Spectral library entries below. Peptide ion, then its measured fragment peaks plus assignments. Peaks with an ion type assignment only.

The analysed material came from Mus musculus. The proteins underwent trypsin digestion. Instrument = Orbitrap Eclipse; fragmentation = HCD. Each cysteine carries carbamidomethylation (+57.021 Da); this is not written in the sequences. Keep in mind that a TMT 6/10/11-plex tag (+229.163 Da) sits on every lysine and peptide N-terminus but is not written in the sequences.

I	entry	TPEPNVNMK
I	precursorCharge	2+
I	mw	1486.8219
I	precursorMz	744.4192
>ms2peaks
{"mz": 230.170, "i": 100} (cleaved tag)
{"mz": 303.223, "i": 16} (a1)
{"mz": 311.171, "i": 5} (internal PNV)
{"mz": 331.218, "i": 15} (b1)
{"mz": 376.276, "i": 22} (y1)
{"mz": 425.214, "i": 3} (internal PNVN)
{"mz": 438.198, "i": 1} (internal PEPN)
{"mz": 507.316, "i": 8} (y2)
{"mz": 529.319, "i": 6} (a3)
{"mz": 557.313, "i": 6} (b3)
{"mz": 604.332, "i": 2} (y3-NH3)
{"mz": 621.359, "i": 10} (y3)
{"mz": 720.428, "i": 4} (y4)
{"mz": 740.416, "i": 1} (a5)
{"mz": 768.409, "i": 3} (b5)
{"mz": 834.471, "i": 2} (y5)
{"mz": 914.499, "i": 1} (y6-NH3)
{"mz": 931.523, "i": 9} (y6)
{"mz": 981.521, "i": 1} (b7)
{"mz": 1157.620, "i": 3} (y8)
Conf.: high, 99%

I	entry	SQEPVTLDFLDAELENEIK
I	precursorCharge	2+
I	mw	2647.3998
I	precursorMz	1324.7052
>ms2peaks
{"mz": 120.081, "i": 9} (Imm-F)
{"mz": 169.133, "i": 6} (internal PV-CO)
{"mz": 183.113, "i": 3} (internal VT-H2O)
{"mz": 187.071, "i": 3} (internal DA)
{"mz": 187.144, "i": 4} (internal TL-CO)
{"mz": 197.128, "i": 8} (internal PV)
{"mz": 201.087, "i": 4} (internal AE)
{"mz": 201.123, "i": 4} (internal VT)
{"mz": 215.139, "i": 3} (internal TL)
{"mz": 226.082, "i": 2} (internal EN-H2O)
{"mz": 227.103, "i": 4} (internal EP)
{"mz": 229.118, "i": 4} (internal LD)
{"mz": 230.170, "i": 100} (cleaved tag)
{"mz": 235.107, "i": 3} (internal DF-CO)
{"mz": 243.134, "i": 4} (internal EL)
{"mz": 244.093, "i": 6} (internal EN)
{"mz": 258.109, "i": 3} (internal QE)
{"mz": 263.102, "i": 3} (internal DF)
{"mz": 280.165, "i": 6} (internal PVT-H2O)
{"mz": 289.207, "i": 10} (a1)
{"mz": 298.176, "i": 9} (internal PVT)
{"mz": 300.155, "i": 4} (internal LDA)
{"mz": 312.155, "i": 3} (internal TLD-H2O)
{"mz": 316.114, "i": 3} (internal DAE)
{"mz": 317.202, "i": 27} (b1)
{"mz": 330.166, "i": 7} (internal TLD)
{"mz": 355.161, "i": 3} (internal QEP)
{"mz": 359.249, "i": 3} (y1-NH3)
{"mz": 376.187, "i": 5} (internal LDF)
{"mz": 376.276, "i": 39} (y1)
{"mz": 417.266, "i": 19} (a2)
{"mz": 427.250, "i": 7} (b2-H2O)
{"mz": 429.198, "i": 3} (internal LDAE)
{"mz": 445.261, "i": 30} (b2)
{"mz": 489.360, "i": 12} (y2)
{"mz": 526.287, "i": 5} (internal PVTLD)
{"mz": 546.309, "i": 31} (a3)
{"mz": 574.304, "i": 39} (b3)
{"mz": 600.393, "i": 3} (y3-H2O)
{"mz": 618.402, "i": 5} (y3)
{"mz": 671.356, "i": 16} (b4)
{"mz": 732.445, "i": 7} (y4)
{"mz": 742.429, "i": 9} (a5)
{"mz": 770.425, "i": 10} (b5)
{"mz": 843.477, "i": 5} (y5-H2O)
{"mz": 861.488, "i": 4} (y5)
{"mz": 871.471, "i": 5} (b6)
{"mz": 957.554, "i": 2} (y6-NH3)
{"mz": 974.570, "i": 3} (y6)
{"mz": 984.556, "i": 2} (b7)
{"mz": 1081.571, "i": 3} (b8-H2O)
{"mz": 1099.583, "i": 11} (b8)
{"mz": 1174.652, "i": 3} (y8)
{"mz": 1246.650, "i": 2} (b9)
Conf.: high, 99%